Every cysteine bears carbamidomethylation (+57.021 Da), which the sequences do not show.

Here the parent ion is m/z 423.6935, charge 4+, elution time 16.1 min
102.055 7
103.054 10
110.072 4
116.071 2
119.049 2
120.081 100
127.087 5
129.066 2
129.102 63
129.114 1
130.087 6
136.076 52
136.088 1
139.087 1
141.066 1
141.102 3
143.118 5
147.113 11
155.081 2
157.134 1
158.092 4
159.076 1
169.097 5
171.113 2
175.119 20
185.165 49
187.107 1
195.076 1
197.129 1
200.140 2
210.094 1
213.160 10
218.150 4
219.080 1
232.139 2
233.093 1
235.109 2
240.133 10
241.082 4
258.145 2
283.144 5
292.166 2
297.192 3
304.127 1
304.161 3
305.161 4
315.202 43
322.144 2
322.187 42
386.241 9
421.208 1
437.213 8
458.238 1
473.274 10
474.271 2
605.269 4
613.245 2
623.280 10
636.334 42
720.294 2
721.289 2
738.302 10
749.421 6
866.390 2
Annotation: 175.119 [y1], 322.187 [y2], 437.213 [y3], 623.280 [y5], 738.302 [y6], 866.390 [y7], 158.092 [y1-NH3], 305.161 [y2-NH3], 605.269 [y5-H2O], 720.294 [y6-H2O], 283.144 [a2], 240.133 [internal-KE-H2O], 258.145 [internal-KE], 292.166 [internal-YK], 421.208 [internal-YKE], 102.055 [E immonium], 120.081 [F immonium], 129.114 [R immonium], 136.076 [Y immonium]
First choice: FYKEEEKN[Deamidated]GEDFR
Match probability: 99%
PTMs: deamidation on N8 | Formula: C75H106N18O27 | Precursor mass error: -1.5 ppm | Cleavages seen: 6 of 12 | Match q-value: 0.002 | Protein: Phosphoglycerate kinase (PTTT1_LOCUS21198, A0A8J9S5R0) | Position in protein: 148-160 | Residues the ladder does not order: F1-E6, G9-E10

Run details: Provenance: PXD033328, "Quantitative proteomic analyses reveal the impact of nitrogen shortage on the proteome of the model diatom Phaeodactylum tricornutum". The origin of the sample is Phaeodactylum tricornutum. The study provides a reference proteome of the model diatom Phaeodactylum tricornutum under nitrogen shortage. Cells were grown for 7 days in triplicate flasks in nitrogen-rich (10N10P) or nitrate-free (00N10P) artificial seawater medium, and proteomes were compared by label-free quantitative proteomics. Conditions of this sample: strain: Pt1 CCMP2561; material: cells; time: 7 days. Digestion protease: trypsin. Run on Q Exactive HF, fragmented with HCD.